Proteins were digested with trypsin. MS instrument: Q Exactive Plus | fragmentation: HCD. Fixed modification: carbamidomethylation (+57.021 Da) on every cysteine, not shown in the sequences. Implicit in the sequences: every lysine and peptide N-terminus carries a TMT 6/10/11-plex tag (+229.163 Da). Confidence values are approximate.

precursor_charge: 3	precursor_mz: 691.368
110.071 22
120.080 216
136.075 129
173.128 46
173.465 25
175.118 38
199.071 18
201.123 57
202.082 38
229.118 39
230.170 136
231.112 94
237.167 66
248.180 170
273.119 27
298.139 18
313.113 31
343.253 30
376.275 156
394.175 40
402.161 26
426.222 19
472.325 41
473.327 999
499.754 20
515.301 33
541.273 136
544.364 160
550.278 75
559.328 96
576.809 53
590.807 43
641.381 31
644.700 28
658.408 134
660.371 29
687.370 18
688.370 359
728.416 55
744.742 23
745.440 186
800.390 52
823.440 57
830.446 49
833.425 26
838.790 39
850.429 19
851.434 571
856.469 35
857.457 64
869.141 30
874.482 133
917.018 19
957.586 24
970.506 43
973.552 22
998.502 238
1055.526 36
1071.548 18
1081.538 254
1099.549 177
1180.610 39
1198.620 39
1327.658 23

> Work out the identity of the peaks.
y1+ (376.275) | y2+ (473.327) | y2++ (237.167) | y3+ (544.364) | y4+ (658.408) | y5+ (745.440) | y6+ (874.482) | y7+ (973.552) | b1+ (343.253) | b3+ (559.328) | b4+ (688.370) | b5+ (851.434) | b6+ (998.502) | b7+ (1099.549) | b8+ (1198.620) | b9+ (1327.658) | y4-NH3+ (641.381) | y5-NH3+ (728.416) | y6-H2O+ (856.469) | y6-NH3+ (857.457) | b5-H2O+ (833.425) | b7-H2O+ (1081.538) | b8-H2O+ (1180.610) | a4+ (660.371) | a5+ (823.440) | a6+ (970.506) | a7+ (1071.548) | int TV-CO (173.128) | int TV (201.123) | int SN (202.082) | int VE (229.118) | int SNA (273.119) | int ESNA (402.161) | imm. F (120.080) | imm. Y (136.075) | intact tag (230.170)

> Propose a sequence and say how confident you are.
LTDEYFTVESNAPK (almost certain, 99%)

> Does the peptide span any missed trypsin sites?
It has none.

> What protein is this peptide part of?
3-hydroxyisobutyryl-CoA hydrolase (CTHT_0061360, G0SFA5, Chaetomium thermophilum), residues 425 to 438.

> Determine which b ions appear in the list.
b1, b3, b4, b5, b6, b7, b8 and b9.

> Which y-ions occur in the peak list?
y1, y2, y3, y4, y5, y6 and y7.